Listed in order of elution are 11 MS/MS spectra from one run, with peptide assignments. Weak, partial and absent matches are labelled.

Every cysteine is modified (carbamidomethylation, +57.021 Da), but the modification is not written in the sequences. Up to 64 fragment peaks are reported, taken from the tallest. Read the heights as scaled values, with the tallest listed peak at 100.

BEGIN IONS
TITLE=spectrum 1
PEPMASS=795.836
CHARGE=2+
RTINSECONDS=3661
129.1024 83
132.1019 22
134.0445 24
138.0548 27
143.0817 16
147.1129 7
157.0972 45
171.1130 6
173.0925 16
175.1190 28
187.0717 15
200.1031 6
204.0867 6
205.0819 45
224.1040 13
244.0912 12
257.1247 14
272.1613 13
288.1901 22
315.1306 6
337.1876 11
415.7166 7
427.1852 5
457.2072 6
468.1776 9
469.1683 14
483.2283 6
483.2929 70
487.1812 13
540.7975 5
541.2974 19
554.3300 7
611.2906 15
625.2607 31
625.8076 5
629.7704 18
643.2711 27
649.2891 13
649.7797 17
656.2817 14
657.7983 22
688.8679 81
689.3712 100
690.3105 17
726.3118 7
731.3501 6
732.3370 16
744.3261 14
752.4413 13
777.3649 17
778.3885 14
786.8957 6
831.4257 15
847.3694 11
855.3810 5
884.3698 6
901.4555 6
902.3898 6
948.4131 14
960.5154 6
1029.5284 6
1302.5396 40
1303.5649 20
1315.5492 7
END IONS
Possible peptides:
1) GEGAGN(deam)GVTGTANNGGAAD (confidence 98%)
Intensity explained: 23%
Ion assignments:
- y1, 134.0445
- b2, 187.0717
- int(GAA), 200.1031
- y2, 205.0819
- b3, 244.0912
- int(GGAA), 257.1247
- b4, 315.1306
- b6-H2O, 469.1683
- b6, 487.1812
- b8-H2O, 625.2607
- b8, 643.2711
- b9-H2O, 726.3118
- b9, 744.3261
- y10, 847.3694
- b11-H2O, 884.3698
- b11, 902.3898
- y11, 948.4131
- b16, 1315.5492

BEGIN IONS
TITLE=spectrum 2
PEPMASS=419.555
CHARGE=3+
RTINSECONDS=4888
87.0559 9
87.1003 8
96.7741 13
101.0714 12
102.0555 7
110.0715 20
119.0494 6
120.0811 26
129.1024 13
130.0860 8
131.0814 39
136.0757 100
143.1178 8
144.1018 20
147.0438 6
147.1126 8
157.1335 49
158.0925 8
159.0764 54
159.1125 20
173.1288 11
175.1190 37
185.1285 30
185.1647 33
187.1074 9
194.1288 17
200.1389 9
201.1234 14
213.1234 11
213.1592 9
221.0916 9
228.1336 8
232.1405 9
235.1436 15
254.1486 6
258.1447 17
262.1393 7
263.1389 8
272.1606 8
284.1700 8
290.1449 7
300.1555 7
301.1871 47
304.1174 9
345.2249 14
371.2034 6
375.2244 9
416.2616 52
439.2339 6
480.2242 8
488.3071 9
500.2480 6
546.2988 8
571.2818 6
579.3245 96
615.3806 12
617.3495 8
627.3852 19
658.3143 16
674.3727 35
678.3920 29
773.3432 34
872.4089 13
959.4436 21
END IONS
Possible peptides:
1) IALSVDSAESHK (confidence 99%)
Intensity explained: 21%
Ion assignments:
- Imm-E, 102.0555
- Imm-H, 110.0715
- y1-H2O, 129.1024
- y1-NH3, 130.0860
- y1, 147.1126
- a2, 157.1335
- b2, 185.1285
- y2, 284.1700
- y3, 371.2034
- y9++, 480.2242
- y4, 500.2480
- y5, 571.2818
- y6, 658.3143
- y7, 773.3432
- y8, 872.4089
- y9, 959.4436

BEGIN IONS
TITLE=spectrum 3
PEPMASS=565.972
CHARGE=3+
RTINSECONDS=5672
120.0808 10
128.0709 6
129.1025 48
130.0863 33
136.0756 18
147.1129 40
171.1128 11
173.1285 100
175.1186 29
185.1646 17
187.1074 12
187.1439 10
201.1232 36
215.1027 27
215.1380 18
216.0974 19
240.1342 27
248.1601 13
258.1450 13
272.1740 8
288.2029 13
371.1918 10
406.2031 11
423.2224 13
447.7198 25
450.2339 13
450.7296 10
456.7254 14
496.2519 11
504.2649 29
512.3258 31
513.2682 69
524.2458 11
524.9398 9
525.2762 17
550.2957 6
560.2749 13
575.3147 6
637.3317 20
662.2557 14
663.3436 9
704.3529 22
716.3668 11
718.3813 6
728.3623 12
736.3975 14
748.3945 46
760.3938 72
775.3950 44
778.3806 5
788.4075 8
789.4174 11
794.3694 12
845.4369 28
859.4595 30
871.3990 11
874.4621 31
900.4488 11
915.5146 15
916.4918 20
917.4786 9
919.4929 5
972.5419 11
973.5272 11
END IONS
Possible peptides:
1) TVATVDHIVPTTSQAR (confidence 90%)
Intensity explained: 27%
Ion assignments:
- a2, 173.1285
- y1, 175.1186
- b2, 201.1232
- y6, 663.3436
- y14++, 748.3945
- y7, 760.3938
- y15-NH3++, 789.4174
- y8, 859.4595
- y9, 972.5419

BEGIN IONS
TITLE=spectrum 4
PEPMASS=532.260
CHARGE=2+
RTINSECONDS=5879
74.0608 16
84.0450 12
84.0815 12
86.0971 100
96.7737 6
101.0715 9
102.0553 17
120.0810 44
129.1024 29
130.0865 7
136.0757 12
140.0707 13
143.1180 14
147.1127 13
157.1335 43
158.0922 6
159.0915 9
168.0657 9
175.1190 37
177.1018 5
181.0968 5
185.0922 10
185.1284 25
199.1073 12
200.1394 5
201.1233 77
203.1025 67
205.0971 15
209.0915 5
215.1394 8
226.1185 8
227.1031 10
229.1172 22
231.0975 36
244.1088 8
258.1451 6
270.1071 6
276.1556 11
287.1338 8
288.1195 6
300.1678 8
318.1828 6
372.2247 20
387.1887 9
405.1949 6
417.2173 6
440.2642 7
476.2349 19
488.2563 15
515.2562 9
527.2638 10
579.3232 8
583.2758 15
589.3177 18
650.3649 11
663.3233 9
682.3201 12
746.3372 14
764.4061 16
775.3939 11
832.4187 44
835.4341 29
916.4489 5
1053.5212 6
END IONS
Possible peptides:
1) TEGWLAEEK isolated at M+1 (confidence 99%)
Intensity explained: 42%
Ion assignments:
- a1, 74.0608
- Imm-E-H2O, 84.0450
- Imm-K-NH3, 84.0815
- Imm-L/I, 86.0971
- Imm-E, 102.0553
- y1-H2O, 129.1024
- y1-NH3, 130.0865
- y1, 147.1127
- Imm-W, 159.0915
- a2, 203.1025
- b2, 231.0975
- y2-H2O, 258.1451
- b3-H2O, 270.1071
- y2, 276.1556
- b3, 288.1195
- y3-H2O, 387.1887
- y3, 405.1949
- y4, 476.2349
- y5, 589.3177
- y6, 775.3939
- y7, 832.4187

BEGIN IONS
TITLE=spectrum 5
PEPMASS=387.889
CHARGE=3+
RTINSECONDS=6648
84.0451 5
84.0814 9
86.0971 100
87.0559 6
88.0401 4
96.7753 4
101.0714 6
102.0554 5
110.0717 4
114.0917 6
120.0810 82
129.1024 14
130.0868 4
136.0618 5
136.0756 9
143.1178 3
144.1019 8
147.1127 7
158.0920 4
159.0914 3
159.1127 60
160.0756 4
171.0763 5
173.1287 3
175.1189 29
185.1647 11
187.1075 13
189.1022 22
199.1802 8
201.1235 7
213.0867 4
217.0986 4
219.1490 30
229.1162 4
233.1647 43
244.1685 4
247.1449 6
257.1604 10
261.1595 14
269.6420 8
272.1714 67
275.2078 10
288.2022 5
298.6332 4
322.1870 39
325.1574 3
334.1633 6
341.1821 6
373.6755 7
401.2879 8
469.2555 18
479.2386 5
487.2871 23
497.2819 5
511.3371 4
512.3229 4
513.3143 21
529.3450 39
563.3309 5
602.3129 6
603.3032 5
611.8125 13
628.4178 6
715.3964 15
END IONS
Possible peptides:
1) SVFIIDPS(fo)KK (confidence 70%)
Ion assignments:
- Imm-K-NH3, 84.0814
- Imm-L/I, 86.0971
- Imm-D, 88.0401
- Imm-F, 120.0810
- y1-H2O, 129.1024
- y1-NH3, 130.0868
- y1, 147.1127
- a2, 159.1127
- b2, 187.1075
- y2, 275.2078
- int(PS(fo)K), 341.1821
- y4, 487.2871
- y5, 602.3129
- y6, 715.3964

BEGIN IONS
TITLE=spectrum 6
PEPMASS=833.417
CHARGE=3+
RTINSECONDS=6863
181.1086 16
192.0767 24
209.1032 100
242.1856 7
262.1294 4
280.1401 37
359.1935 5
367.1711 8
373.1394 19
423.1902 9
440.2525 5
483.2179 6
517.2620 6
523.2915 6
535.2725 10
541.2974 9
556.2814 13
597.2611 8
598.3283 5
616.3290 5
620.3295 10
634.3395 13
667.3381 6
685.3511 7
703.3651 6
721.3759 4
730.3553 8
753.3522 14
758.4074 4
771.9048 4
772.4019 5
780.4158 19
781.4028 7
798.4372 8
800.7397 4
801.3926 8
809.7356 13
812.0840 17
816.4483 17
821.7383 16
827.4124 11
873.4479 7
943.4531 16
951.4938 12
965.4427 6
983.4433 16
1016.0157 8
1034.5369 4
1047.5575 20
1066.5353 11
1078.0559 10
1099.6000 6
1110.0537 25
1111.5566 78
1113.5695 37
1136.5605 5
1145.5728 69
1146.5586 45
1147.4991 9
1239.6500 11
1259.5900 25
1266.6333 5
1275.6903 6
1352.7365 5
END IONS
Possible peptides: unidentified

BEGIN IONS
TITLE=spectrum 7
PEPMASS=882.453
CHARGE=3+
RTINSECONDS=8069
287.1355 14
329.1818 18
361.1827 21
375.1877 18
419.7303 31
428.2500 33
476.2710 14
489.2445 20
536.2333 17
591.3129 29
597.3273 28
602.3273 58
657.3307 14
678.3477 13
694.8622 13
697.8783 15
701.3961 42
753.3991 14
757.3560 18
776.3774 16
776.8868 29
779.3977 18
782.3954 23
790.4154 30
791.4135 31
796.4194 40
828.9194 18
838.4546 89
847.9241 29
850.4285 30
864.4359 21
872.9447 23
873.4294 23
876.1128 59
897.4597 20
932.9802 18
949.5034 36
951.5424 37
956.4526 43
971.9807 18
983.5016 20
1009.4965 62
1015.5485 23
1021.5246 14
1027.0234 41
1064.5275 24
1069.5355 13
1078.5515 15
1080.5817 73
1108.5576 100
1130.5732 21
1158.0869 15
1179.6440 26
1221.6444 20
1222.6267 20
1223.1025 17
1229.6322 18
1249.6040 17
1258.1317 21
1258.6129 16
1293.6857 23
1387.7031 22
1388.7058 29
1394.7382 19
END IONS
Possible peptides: none found

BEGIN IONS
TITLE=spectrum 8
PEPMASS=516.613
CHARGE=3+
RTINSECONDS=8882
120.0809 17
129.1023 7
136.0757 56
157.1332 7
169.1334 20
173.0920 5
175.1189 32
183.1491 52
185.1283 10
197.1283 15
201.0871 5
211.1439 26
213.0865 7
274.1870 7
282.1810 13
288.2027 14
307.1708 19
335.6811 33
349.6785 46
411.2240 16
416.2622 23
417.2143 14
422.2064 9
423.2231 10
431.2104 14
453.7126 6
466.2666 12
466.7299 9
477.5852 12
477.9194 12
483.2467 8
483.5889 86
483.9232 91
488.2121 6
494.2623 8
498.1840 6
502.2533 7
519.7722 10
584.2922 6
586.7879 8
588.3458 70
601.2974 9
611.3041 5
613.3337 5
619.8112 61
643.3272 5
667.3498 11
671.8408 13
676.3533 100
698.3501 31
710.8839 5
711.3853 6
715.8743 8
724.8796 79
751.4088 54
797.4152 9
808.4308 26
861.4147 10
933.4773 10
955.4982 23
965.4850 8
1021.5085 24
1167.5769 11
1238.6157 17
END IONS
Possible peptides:
1) VPLAEMVGYATQLR (confidence 75%)
Ion assignments:
- Imm-Y, 136.0757
- int(LA-CO), 157.1332
- a2, 169.1334
- int(AT), 173.0920
- y1, 175.1189
- int(PL-CO), 183.1491
- int(LA), 185.1283
- b2, 197.1283
- int(AE), 201.0871
- int(PL), 211.1439
- int(PLA), 282.1810
- y2, 288.2027
- int(PLAE), 411.2240
- y3, 416.2622
- y13+++, 483.5889
- y13+++ M+1, 483.9232
- y9++, 519.7722
- y10++, 584.2922
- y5, 588.3458
- y11-NH3++, 611.3041
- y11++, 619.8112
- y12-H2O++, 667.3498
- y12++, 676.3533
- y13-H2O++, 715.8743
- y13++, 724.8796
- y6, 751.4088
- b8, 797.4152
- y7, 808.4308
- y9-NH3, 1021.5085
- y10, 1167.5769
- y11, 1238.6157

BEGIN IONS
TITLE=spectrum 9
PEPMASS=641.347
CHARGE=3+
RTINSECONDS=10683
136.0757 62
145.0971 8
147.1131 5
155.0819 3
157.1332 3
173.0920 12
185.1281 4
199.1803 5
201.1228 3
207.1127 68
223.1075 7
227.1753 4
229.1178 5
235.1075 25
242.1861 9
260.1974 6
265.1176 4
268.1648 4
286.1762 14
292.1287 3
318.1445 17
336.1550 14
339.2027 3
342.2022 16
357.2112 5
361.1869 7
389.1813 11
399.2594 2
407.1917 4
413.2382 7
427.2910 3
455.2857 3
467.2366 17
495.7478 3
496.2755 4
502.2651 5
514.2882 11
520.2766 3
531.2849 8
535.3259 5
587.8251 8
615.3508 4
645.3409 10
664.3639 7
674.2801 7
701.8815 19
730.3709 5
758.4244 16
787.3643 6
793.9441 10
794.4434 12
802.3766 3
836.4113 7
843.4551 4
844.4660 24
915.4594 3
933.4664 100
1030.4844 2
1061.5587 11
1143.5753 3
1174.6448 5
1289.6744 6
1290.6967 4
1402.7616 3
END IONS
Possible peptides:
1) AYTALLDLKPGDNFE(me)IK (confidence 80%)
Ion assignments:
- Imm-Y, 136.0757
- int(TA-CO), 145.0971
- y1, 147.1131
- int(PG), 155.0819
- int(AL-CO), 157.1332
- int(TA), 173.0920
- int(AL), 185.1281
- int(LL-CO), 199.1803
- int(LD-CO), 201.1228
- a2, 207.1127
- int(LL), 227.1753
- int(LD), 229.1178
- b2, 235.1075
- y2-H2O, 242.1861
- y2, 260.1974
- int(YT), 265.1176
- int(TAL-H2O), 268.1648
- int(TAL), 286.1762
- b3-H2O, 318.1445
- b3, 336.1550
- int(LLD), 342.2022
- int(DLK), 357.2112
- b4-H2O, 389.1813
- int(TALL), 399.2594
- b4, 407.1917
- int(ALLD), 413.2382
- int(LLDL), 455.2857
- y8++, 467.2366
- b5-H2O, 502.2651
- b5, 520.2766
- y9++, 531.2849
- y10++, 587.8251
- b6-H2O, 615.3508
- y11++, 645.3409
- y5, 664.3639
- int(PGDNFE(me)), 674.2801
- y12++, 701.8815
- b7-H2O, 730.3709
- y13++, 758.4244
- y14++, 793.9441
- y14++ M+1, 794.4434
- y7, 836.4113
- b8-H2O, 843.4551
- y15++, 844.4660
- y8-H2O, 915.4594
- y8, 933.4664
- y9, 1061.5587
- y10, 1174.6448
- y11, 1289.6744
- y12, 1402.7616

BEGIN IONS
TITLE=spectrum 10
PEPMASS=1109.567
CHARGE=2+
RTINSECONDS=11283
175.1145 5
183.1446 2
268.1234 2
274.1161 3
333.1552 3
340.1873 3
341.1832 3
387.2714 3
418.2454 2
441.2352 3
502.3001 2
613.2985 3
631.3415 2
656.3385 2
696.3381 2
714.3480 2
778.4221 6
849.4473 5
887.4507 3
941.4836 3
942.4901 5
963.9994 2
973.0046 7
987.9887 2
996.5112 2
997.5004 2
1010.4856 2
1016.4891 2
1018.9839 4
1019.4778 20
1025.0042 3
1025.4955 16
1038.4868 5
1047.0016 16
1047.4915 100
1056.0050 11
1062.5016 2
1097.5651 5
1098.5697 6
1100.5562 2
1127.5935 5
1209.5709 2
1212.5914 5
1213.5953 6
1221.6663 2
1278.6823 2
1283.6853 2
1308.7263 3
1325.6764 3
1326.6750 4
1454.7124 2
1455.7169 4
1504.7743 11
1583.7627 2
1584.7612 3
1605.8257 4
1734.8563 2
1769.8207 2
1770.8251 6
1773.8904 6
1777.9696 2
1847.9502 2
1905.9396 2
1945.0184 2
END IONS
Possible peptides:
1) ICPIETPEGPNAGLIGSLATHA (confidence 90%)
Intensity explained: 13%
Ion assignments:
- b5, 613.2985
- y7, 656.3385
- b6-H2O, 696.3381
- b6, 714.3480
- y20-H2O++, 963.9994
- y20++, 973.0046
- precursor-H2O++, 1100.5562
- y13, 1221.6663
- y14, 1278.6823
- y16, 1504.7743
- y17, 1605.8257
- y18, 1734.8563
- y19, 1847.9502
- y20, 1945.0184

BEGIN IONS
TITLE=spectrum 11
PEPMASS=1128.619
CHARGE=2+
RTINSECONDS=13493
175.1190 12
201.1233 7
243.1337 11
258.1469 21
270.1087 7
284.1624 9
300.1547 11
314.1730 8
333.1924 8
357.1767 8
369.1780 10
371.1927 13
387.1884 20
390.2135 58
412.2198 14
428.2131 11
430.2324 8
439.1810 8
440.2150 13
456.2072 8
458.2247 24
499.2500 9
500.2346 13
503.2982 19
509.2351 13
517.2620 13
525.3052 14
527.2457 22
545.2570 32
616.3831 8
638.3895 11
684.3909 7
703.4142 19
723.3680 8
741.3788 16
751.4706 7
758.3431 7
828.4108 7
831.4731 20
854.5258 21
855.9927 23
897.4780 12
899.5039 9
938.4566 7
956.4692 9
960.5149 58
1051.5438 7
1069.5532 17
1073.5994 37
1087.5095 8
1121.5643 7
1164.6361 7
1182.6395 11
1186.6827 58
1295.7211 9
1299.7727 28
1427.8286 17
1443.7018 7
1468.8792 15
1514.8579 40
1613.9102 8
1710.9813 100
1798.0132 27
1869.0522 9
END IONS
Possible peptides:
1) SGLEASPVSQILIEQSLLGWK isolated at M+1 (confidence 99%)
Intensity explained: 83%
Ion assignments:
- int(SL), 201.1233
- int(LE), 243.1337
- b3, 258.1469
- int(SPV), 284.1624
- int(GLE), 300.1547
- int(LEA), 314.1730
- y2, 333.1924
- b4-H2O, 369.1780
- int(IEQ), 371.1927
- b4, 387.1884
- y3, 390.2135
- int(PVSQ), 412.2198
- a5, 430.2324
- b5-H2O, 440.2150
- b5, 458.2247
- y4, 503.2982
- a6, 517.2620
- int(PVSQI), 525.3052
- b6-H2O, 527.2457
- b6, 545.2570
- y5, 616.3831
- int(PVSQIL), 638.3895
- y6, 703.4142
- b8-H2O, 723.3680
- b8, 741.3788
- b9, 828.4108
- y7, 831.4731
- y15++, 855.9927
- y16++, 899.5039
- b10-H2O, 938.4566
- b10, 956.4692
- y8, 960.5149
- b11-H2O, 1051.5438
- b11, 1069.5532
- y9, 1073.5994
- b12-H2O, 1164.6361
- b12, 1182.6395
- y10, 1186.6827
- b13, 1295.7211
- y11, 1299.7727
- y12, 1427.8286
- y13, 1514.8579
- y15, 1710.9813
- y16, 1798.0132
- y17, 1869.0522

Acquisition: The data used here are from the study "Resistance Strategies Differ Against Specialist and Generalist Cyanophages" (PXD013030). Recorded for this sample: organism: Synechococcus; treatment: cyanophage infection. Protease for the digest: trypsin. Precursors were fragmented using HCD; instrument: Q Exactive.